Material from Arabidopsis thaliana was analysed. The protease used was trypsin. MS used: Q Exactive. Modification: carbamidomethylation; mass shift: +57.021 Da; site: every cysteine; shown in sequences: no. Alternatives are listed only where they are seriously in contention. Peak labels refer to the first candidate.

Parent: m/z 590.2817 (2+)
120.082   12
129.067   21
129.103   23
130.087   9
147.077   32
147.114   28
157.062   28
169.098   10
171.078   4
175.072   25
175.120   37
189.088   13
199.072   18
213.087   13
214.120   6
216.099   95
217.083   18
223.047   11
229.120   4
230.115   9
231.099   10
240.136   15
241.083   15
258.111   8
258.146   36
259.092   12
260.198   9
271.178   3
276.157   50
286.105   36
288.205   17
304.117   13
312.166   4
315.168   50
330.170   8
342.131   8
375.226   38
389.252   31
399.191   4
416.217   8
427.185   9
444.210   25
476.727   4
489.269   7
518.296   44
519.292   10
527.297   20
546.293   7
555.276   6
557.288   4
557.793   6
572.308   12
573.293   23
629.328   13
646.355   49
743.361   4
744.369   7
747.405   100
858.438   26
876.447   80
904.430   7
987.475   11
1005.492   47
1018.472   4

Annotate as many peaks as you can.
  175.12 y1
  288.21 y2
  389.25 y3
  518.30 y4
  646.36 y5
  747.41 y6
  876.45 y7
  1005.49 y8
  175.07 b2
  304.12 b3
  271.18 y2-NH3
  629.33 y5-NH3
  315.17 y5-NH3^2
  858.44 y7-H2O
  987.48 y8-H2O
  157.06 b2-H2O
  286.11 b3-H2O
  147.08 a2
  189.09 int. SE-CO
  199.07 int. SE-H2O
  213.09 int. ET-H2O
  217.08 int. SE
  230.12 int. TQ
  231.10 int. ET
  241.08 int. EE-H2O
  258.11 int. QE
  259.09 int. EE

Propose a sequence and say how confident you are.
SSEETQETLR, probability 99%

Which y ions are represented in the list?
y1, y2, y3, y4, y5, y6, y7 and y8.